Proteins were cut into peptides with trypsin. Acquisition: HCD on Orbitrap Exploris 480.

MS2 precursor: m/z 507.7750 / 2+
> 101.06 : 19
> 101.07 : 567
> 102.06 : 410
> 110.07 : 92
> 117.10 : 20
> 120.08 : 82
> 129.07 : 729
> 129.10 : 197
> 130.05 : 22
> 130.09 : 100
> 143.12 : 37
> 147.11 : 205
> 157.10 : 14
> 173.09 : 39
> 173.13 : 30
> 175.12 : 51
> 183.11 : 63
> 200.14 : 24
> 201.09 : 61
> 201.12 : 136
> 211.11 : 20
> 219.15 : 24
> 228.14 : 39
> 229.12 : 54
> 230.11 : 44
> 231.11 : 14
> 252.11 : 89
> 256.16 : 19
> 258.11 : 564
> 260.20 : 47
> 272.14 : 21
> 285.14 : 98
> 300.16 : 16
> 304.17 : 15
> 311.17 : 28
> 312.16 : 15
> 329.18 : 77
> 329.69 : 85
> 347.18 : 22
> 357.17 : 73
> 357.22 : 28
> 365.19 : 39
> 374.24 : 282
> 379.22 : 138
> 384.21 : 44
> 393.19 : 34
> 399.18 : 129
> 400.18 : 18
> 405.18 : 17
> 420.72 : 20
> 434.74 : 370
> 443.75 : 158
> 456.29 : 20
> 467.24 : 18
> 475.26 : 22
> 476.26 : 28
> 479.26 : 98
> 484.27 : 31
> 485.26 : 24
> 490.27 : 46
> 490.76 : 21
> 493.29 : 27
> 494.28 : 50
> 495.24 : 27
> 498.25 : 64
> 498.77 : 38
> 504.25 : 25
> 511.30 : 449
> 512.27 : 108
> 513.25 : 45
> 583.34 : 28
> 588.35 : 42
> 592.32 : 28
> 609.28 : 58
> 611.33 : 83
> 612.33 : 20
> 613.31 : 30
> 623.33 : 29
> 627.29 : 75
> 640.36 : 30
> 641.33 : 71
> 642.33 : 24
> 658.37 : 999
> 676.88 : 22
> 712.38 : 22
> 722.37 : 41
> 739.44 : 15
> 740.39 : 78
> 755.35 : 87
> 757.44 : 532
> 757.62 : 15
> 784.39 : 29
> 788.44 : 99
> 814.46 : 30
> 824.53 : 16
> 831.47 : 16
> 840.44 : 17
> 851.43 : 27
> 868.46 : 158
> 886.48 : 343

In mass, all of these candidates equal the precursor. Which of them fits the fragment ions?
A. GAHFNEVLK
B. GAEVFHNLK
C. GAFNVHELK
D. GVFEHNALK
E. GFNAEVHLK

Candidate B: GAEVFHNLK. Matching the b and y ions to the spectrum gives 7 for A, 16 for B, 7 for C, 6 for D and 4 for E.

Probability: 99%
Peak assignments: 658.37 is y5+, 129.07 is b2+, 101.07 is a2+, 258.11 is b3+, 757.44 is y6+, 511.30 is y4+, 102.06 is immonium E, 434.74 is y7-H2O++, 886.48 is y7+, 374.24 is y3+, 147.11 is y1+, 129.10 is y1-H2O+, 443.75 is y7++, 379.22 is y6++, 201.12 is internal EV-CO, 399.18 is internal FHN, 130.09 is y1-NH3+, 285.14 is internal FH, 479.26 is y8++, 110.07 is immonium H, 252.11 is internal HN, 755.35 is b7+, 329.69 is y5++, 120.08 is immonium F, 498.25 is internal VFHN, 201.09 is internal AE, 229.12 is internal EV, 494.28 is y4-NH3+, 260.20 is y2+, 384.21 is internal VFH, 230.11 is a3+, 228.14 is internal NL, 365.19 is internal HNL, 173.09 is internal AE-CO, 498.77 is parent-H2O++, 493.29 is y4-H2O+, 504.25 is b5+, 200.14 is internal NL-CO, 211.11 is internal EV-H2O, 256.16 is y4++, 300.16 is internal AEV